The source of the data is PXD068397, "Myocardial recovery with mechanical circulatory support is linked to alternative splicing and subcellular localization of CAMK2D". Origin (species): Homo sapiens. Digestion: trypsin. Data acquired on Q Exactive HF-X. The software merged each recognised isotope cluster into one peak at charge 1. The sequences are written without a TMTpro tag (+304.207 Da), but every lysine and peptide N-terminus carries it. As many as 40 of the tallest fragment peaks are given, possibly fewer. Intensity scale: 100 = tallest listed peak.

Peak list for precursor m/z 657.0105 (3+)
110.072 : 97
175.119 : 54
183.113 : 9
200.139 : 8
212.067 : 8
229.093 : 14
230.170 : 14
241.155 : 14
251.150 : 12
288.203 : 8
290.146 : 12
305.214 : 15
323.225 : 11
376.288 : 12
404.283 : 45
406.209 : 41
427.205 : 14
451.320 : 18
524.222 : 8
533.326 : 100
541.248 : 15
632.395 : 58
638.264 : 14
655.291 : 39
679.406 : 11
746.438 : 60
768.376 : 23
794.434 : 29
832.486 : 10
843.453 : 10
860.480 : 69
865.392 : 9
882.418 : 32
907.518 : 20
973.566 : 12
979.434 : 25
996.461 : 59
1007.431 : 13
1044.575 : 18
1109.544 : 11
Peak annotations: y1 at 175.119, y2 at 290.146, y3 at 427.205, y4 at 541.248, y5 at 655.291, y6 at 768.376, y7 at 882.418, y8 at 996.461, y9 at 1109.544, b1 at 404.283, b2 at 533.326, b3 at 632.395, b4 at 746.438, b5 at 860.480, b6 at 973.566, y4-NH3 at 524.222, y5-NH3 at 638.264, y7-NH3 at 865.392, y8-NH3 at 979.434, b5-NH3 at 843.453, a1 at 376.288, a5 at 832.486, internal-NN at 229.093, H immonium at 110.072, cleaved tag at 305.214
Ranking:
1. VEVNNLNNLNNHDR (prob. 0.99)
Elemental formula: C75[13C]7H134N26[15N]2O28
Precursor error: -0.1 ppm
Explained intensity: 78%
Bonds covered: 13 of 13
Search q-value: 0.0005
From protein: Eukaryotic translation initiation factor 4E-binding protein 2 (EIF4EBP2, Q13542)
Protein positions: 93-106
Measured neutral mass: 1968.010 Da
Order not fixed by the main ion series: none